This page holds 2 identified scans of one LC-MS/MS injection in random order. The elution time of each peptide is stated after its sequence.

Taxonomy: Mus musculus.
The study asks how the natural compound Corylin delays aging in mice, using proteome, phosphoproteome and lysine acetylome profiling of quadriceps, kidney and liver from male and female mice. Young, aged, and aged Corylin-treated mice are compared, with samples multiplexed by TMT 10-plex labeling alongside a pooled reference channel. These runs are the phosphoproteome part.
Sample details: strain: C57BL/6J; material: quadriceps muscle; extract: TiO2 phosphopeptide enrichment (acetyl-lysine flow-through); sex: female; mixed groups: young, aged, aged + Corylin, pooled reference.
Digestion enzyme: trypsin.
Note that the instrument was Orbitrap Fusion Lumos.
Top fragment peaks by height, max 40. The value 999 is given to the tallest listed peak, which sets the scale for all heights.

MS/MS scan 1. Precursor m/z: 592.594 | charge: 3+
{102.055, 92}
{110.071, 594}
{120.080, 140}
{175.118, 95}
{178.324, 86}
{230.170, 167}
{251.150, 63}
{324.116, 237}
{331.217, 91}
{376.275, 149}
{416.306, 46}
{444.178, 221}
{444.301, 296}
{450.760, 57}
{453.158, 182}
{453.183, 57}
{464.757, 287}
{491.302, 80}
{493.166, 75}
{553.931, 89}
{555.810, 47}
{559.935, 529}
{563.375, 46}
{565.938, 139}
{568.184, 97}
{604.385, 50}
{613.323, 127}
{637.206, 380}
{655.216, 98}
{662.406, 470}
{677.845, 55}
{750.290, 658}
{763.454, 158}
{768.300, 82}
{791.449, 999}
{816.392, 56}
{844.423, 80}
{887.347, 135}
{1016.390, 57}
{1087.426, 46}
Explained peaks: 175.118 = y_1 | 324.116 = y_2 | 453.158 = y_3 | 568.184 = y_4 | 493.166 = y_7++ | 331.217 = b_1 | 444.301 = b_2 | 662.406 = b_4 | 791.449 = b_5 | 464.757 = b_6++ | 637.206 = y_5-H3PO4 | 750.290 = y_6-H3PO4 | 887.347 = y_7-H3PO4 | 444.178 = y_7-H3PO4++ | 1016.390 = y_8-H3PO4 | 1087.426 = y_9-H3PO4 | 555.810 = b_8-H3PO4++ | 613.323 = b_9-H3PO4++ | 677.845 = b_10-H3PO4++ | 416.306 = a_2 | 563.375 = a_3 | 763.454 = a_5 | 559.935 = prec-H3PO4+++ | 251.150 = int. HL | 102.055 = imm. E | 110.071 = imm. H | 120.080 = imm. F | 230.170 = tag ion
Peptide candidates:
1. [+229.1629]-TIFAEHLS[+79.9663]DEC[+45.9877]R [confident, 99%]
Elution time: 62.6 minutes

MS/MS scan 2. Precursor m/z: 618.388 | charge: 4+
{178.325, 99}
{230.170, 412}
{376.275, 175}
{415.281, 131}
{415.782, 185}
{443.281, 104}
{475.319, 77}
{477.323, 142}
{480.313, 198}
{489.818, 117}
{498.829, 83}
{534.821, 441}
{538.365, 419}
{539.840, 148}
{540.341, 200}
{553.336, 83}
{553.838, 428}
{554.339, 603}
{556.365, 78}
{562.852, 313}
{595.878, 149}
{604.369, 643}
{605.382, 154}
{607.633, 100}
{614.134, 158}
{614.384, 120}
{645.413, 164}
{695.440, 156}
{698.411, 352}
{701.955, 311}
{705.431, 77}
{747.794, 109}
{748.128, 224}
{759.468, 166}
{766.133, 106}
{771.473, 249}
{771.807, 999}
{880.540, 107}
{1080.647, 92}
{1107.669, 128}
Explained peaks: 376.275 = y_1 | 477.323 = y_2 | 605.382 = y_3 | 538.365 = y_5++ | 595.878 = y_6++ | 645.413 = y_7++ | 701.955 = y_8++ | 759.468 = y_9++ | 443.281 = b_2 | 556.365 = b_3 | 534.821 = b_7++ | 698.411 = b_10++ | 695.440 = b_4-NH3 | 614.134 = prec-NH3++++ | 230.170 = tag ion | 614.384 = prec-NH3++++ M+1
Peptide candidates:
1. [+229.1629]-NVLRLQDLVDK[+229.1629]LQTK[+229.1629] [confident, 99%]
Elution time: 74.0 minutes